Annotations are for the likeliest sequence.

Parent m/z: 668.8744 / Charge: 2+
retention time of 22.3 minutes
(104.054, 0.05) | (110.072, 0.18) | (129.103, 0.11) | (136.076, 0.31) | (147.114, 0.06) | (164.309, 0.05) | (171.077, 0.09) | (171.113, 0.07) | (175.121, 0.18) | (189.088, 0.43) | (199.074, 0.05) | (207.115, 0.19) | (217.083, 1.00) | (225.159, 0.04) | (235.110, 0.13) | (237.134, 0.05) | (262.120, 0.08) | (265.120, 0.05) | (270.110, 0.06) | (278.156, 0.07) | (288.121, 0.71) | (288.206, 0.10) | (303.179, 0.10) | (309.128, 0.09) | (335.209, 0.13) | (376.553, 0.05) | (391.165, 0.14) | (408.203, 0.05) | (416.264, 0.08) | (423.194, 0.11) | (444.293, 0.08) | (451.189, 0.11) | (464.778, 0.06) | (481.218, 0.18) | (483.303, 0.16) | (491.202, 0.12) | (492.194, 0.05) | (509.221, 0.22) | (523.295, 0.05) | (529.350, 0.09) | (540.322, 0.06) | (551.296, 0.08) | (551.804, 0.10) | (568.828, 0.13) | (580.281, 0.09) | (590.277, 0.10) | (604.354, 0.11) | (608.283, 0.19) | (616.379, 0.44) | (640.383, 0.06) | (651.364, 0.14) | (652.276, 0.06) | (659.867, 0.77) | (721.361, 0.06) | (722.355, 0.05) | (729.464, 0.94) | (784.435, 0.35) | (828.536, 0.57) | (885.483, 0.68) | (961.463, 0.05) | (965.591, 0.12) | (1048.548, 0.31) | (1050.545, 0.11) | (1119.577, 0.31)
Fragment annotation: [(729.464, "y(7)"), (659.867, "prec-H2O^2+"), (828.536, "y(8)"), (616.379, "y(6)"), (509.221, "b(5)"), (608.283, "b(6)"), (175.121, "y(1)"), (110.072, "Imm-H"), (481.218, "a(5)"), (483.303, "y(9)^2+"), (568.828, "y(11)^2+"), (491.202, "b(5)-H2O"), (965.591, "y(9)"), (604.354, "y(12)^2+"), (590.277, "b(6)-H2O"), (303.179, "y(3)"), (529.350, "y(5)"), (416.264, "y(4)"), (721.361, "b(7)"), (540.322, "y(10)^2+"), (492.194, "b(5)-NH3"), (408.203, "internal GNHV")]
Best match: EAGNHVISIIGAR (prob. 99%)
Modified residues: none | Precursor mass error: +6.2 ppm | Cleavages seen: 11 of 12 | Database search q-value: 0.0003 | Neutral mass: 1335.734 Da

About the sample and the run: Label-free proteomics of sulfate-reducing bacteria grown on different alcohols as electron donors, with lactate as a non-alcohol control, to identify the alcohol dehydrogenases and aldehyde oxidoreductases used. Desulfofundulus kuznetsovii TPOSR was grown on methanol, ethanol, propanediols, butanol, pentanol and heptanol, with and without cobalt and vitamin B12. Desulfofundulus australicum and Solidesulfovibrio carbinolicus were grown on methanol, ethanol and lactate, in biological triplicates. Sample conditions: material: cells; genotype: wild type; treatment: electron donor: methanol; dose: 20 mM; medium: sulfate basal medium with cobalt and vitamin B12; time: mid-exponential phase. Proteins were cut into peptides with trypsin. MS2 spectra: HCD, acquired on Orbitrap Exploris 480.